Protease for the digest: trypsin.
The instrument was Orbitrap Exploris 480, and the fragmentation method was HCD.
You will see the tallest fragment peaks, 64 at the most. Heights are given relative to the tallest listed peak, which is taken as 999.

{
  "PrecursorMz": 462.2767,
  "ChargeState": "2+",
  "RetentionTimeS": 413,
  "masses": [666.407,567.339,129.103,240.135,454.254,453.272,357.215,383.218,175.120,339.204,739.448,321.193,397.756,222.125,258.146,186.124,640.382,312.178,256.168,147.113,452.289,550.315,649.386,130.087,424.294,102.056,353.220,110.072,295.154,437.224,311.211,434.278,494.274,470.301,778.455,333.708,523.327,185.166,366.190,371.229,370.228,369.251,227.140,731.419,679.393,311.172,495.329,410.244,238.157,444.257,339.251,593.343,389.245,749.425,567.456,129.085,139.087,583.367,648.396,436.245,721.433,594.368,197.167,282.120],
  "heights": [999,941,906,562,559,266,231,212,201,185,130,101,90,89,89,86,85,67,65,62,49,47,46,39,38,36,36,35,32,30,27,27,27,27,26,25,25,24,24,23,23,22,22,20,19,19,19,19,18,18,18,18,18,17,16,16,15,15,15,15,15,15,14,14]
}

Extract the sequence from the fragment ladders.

Precursor: m/z 462.2767; charge: 2+; neutral mass: 922.539 Da.

Beginning at water plus a proton (19.018), read the y ions from the C-terminus:
y1 175.120: +156.102 = R
y2 312.178: +137.058 = H
y3 383.218: +71.040 = A
y4 454.254: +71.036 = A
y5 567.339: +113.085 = L/I
y6 666.407: +99.068 = V
MH+ exceeds the last y ion by 257.14, corresponding to a gap, perhaps E + K, or R + T

b series read N-terminus first; origin at a proton (1.007):
b2 258.146: +257.139 = a gap, perhaps E + K, or R + T
b3 357.215: +99.069 = V
b4 470.301: +113.086 = L/I
b(n) 749.425: +279.124 = unidentified residues
Last b ion to MH+ minus water: 156.11 = R

From these steps alone: (257.139 Da)VLAAHR. Read L as L or I.

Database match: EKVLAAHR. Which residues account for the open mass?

257.139 Da is EK, whose residues add up to 257.138.
Peptide mass: 922.535 Da (calculated).

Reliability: high
Annotated peaks:
a1: 102.06
imm(H): 110.07
y1: 175.12
b4-NH3++: 227.14
b2-H2O: 240.14
int. LAA: 256.17
b2: 258.15
y2-NH3: 295.15
y2: 312.18
y6++: 333.71
b3-H2O: 339.20
b3: 357.22
y3-NH3: 366.19
y3: 383.22
y7-NH3++: 389.25
y7++: 397.76
y4-H2O: 436.25
y4-NH3: 437.22
b4-H2O: 452.29
prec-H2O++: 453.27
y4: 454.25
b4: 470.30
b5-H2O: 523.33
y5-NH3: 550.32
y5: 567.34
b6-H2O: 594.37
y6-NH3: 649.39
y6: 666.41
b7-H2O: 731.42
b7: 749.43